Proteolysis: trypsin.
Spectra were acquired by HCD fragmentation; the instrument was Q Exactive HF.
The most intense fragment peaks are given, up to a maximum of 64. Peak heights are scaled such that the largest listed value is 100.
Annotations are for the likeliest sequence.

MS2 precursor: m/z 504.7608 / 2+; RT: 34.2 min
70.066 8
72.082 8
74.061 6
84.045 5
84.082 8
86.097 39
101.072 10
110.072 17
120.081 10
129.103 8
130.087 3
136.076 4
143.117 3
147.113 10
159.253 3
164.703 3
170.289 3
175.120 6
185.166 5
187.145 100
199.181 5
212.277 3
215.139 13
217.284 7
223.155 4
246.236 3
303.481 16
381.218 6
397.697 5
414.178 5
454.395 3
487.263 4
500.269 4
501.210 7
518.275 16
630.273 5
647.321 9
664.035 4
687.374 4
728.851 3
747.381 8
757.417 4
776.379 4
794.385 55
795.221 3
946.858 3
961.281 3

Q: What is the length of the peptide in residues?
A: Peptide length = 8 residues.

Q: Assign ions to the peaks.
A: 74.061 -> a_1, 84.045 -> imm. E-H2O, 84.082 -> imm. K-NH3, 86.097 -> imm. L/I, 110.072 -> imm. H, 120.081 -> imm. F, 129.103 -> y_1-H2O, 130.087 -> y_1-NH3, 147.113 -> y_1, 187.145 -> a_2, 215.139 -> b_2, 381.218 -> y_3, 397.697 -> y_6²⁺, 414.178 -> int FEH, 500.269 -> y_4-H2O, 501.210 -> int FEHS, 518.275 -> y_4, 647.321 -> y_5, 776.379 -> y_6-H2O, 794.385 -> y_6

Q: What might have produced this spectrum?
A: TIFEHSFK 0.99

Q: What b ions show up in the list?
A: b2.

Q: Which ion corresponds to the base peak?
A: Assignment for m/z 187.145: a_2, i.e. the first 2 residues (TI), charge 1+, minus CO.